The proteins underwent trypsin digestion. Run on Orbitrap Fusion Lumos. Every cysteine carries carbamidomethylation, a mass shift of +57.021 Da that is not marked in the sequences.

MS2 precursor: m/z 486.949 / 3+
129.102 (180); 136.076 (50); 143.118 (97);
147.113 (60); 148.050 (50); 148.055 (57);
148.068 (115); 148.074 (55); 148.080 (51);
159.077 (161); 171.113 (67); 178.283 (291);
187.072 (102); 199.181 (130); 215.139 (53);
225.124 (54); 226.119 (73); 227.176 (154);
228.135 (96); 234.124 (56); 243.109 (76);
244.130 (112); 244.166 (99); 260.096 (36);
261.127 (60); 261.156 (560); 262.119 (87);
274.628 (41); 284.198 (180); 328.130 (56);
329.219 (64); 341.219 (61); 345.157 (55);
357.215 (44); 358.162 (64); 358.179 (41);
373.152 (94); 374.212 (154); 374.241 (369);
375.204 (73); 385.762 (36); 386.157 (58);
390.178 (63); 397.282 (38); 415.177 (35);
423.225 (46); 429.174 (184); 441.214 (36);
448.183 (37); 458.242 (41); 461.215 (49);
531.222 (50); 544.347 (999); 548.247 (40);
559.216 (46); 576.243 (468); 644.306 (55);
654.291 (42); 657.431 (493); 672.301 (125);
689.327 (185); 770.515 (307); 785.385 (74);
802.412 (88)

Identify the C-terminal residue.
Lysine (K)

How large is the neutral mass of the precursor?
(m/z − 1.00728) × 3 = 1457.825 Da.

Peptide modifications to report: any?
No modification to report.

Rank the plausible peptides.
DAQNFLLLGLLNK (0.99)

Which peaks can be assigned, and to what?
y1-H2O	129.10
int(LG-CO)	143.12
y1	147.11
a2	159.08
int(LG)	171.11
b2	187.07
int(LL-CO)	199.18
int(LL)	227.18
int(LN)	228.14
int(NF-CO)	234.12
int(QN)	243.11
y2-NH3	244.13
y4^2+	244.17
y2	261.16
int(NF)	262.12
int(LLG)	284.20
y6^2+	329.22
int(LLN)	341.22
y3-NH3	357.22
y3	374.24
int(NFL)	375.20
y7^2+	385.76
int(QNF)	390.18
int(LLLG)	397.28
b4	429.17
int(AQNF)	461.22
y5	544.35
a5	548.25
b5-NH3	559.22
b5	576.24
y6	657.43
b6-NH3	672.30
b6	689.33
y7	770.52
b7-NH3	785.39
b7	802.41